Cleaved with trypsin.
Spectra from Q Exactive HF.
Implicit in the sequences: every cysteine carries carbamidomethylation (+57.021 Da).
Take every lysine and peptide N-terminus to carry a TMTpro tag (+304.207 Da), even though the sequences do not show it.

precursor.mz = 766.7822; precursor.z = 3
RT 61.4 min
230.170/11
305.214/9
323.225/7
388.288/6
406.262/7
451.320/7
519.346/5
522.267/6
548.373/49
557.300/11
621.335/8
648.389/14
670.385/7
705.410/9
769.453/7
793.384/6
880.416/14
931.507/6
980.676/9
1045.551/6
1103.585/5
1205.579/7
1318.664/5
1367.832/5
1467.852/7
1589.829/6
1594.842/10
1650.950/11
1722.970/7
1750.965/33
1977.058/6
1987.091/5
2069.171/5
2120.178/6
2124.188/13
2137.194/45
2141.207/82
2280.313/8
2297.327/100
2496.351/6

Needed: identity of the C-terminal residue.
That is lysine (K).

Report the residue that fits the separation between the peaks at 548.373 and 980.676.
Gap of 432.303 observed, consistent with residue mass 432.302 for lysine (K) with a TMTpro tag.

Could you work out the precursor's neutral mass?
The calculation (m/z − 1.00728) × 3 returns 2297.325 Da.

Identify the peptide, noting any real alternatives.
TLEGPENCLKPK (high)

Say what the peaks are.
548.373: y2
1750.965: b10
648.389: b3
1650.950: y9
305.214: cleaved tag
705.410: b4
980.676: y3
406.262: b1
1205.579: b8
1722.970: a10
451.320: y1
931.507: b6
1045.551: b7
1318.664: b9
1367.832: y6
519.346: b2

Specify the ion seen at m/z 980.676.
The peak at m/z 980.676 is the ion y3, which here means the last 3 residues (KPK), charge 1+.

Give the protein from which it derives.
Lipopolysaccharide-responsive and beige-like anchor protein (Lrba, A0A0G2JYR4), residues 2753 to 2764.

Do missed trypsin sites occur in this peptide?
No, none.

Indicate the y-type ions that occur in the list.
y1, y2, y3, y6 and y9.